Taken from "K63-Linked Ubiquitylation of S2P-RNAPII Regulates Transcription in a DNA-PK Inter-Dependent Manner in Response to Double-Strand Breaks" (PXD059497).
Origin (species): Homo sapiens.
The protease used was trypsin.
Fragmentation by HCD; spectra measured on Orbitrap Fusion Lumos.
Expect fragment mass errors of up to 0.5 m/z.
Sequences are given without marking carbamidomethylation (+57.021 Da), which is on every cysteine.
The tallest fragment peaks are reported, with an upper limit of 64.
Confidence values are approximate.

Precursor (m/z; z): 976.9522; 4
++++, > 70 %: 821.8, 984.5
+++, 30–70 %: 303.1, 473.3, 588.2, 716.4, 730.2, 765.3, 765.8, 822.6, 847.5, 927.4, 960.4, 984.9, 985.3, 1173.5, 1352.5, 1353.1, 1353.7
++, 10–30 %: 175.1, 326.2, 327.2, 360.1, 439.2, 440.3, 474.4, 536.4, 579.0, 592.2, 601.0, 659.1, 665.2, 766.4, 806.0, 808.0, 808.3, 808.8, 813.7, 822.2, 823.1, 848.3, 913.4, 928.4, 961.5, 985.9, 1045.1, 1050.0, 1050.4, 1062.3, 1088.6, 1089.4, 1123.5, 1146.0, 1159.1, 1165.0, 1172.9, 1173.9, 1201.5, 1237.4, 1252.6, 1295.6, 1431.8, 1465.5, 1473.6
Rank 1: RIEREEEEEEEALPLDMMDEDDLQLMKDLGQR
Match confidence: very strong, 99%
Modifications: none
Elemental formula: C160H262N44O63S3
Theoretical neutral mass: 3903.7812 Da
Mass error: -0.4 ppm
Intensity explained: 55%
Backbone bonds with an ion: 22 of 31
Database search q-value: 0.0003
Protein: Nucleolar complex protein 3 homolog (NOC3L, Q8WTT2)
Location: 75-106
Species: Homo sapiens
Residues whose order the peaks leave open: R1-E8, P14-L15, M18-D19
Identified fragments:
* 821.8 = b13(2+)
* 984.5 = b16(2+)
* 765.3 = b12(2+)
* 847.5 = y7
* 927.4 = b15(2+)
* 588.2 = y5
* 1173.5 = b19(2+)
* 1352.5 = b22(2+)
* 716.4 = y6
* 960.4 = y8
* 473.3 = y4
* 730.2 = b11(2+)
* 303.1 = y2
* 1088.6 = y9
* 601.0 = b9(2+)
* 536.4 = b8(2+)
* 1431.8 = y12
* 360.1 = y3
* 961.5 = y8 isotope
* 1050.4 = b17(2+)
* 175.1 = y1
* 848.3 = y7 isotope
* 665.2 = b10(2+)
* 659.1 = y11(2+)
* 1201.5 = y10 or b30(3+)
* 1295.6 = b21(2+)
* 1089.4 = y9 isotope
* 1237.4 = b20(2+)